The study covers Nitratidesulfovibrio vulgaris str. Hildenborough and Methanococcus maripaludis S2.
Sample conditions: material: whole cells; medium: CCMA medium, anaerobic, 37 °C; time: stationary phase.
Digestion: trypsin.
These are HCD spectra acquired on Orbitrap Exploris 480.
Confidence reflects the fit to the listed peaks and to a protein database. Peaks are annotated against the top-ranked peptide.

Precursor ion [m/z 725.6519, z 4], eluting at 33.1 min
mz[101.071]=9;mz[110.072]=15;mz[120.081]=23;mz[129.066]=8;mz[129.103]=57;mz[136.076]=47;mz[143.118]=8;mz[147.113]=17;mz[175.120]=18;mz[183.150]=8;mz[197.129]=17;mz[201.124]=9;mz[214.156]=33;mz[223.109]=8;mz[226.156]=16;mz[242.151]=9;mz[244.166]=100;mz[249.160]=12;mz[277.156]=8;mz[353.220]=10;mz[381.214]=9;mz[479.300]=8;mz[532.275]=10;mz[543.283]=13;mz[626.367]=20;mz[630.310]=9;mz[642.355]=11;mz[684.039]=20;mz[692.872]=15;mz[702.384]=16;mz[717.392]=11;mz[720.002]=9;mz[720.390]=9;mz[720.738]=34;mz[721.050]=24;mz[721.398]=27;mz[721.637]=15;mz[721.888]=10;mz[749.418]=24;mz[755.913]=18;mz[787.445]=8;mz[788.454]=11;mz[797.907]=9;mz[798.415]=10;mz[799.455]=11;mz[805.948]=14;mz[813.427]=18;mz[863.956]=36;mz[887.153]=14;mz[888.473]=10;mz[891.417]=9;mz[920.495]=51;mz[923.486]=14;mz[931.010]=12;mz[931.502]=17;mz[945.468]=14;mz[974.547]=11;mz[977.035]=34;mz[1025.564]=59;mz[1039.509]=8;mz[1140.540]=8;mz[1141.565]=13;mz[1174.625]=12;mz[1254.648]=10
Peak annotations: 101.071 a1 | 129.103 y1-H2O | 136.076 Imm-Y | 147.113 y1 | 214.156 a2 | 226.156 y2-H2O | 242.151 b2 | 244.166 y2 | 381.214 b4-NH3 | 479.300 b5-H2O | 692.872 y12++ | 721.398 parent-NH3++++ | 749.418 y13++ | 923.486 b9-NH3 | 931.010 y16++
Sequence: QIGVVKEGEVSYLIDENGEKELLIPK, 90%
Elemental formula: C130H215N31O43; Theoretical neutral mass: 2898.5590 Da; Mass error: +6.7 ppm; Explained intensity: 34%; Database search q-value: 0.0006; Organism: Methanococcus maripaludis; Precursor neutral mass: 2898.578 Da; Order not shown by the fragments: Q1-I2, G3-V10, S11-L13, D15-I24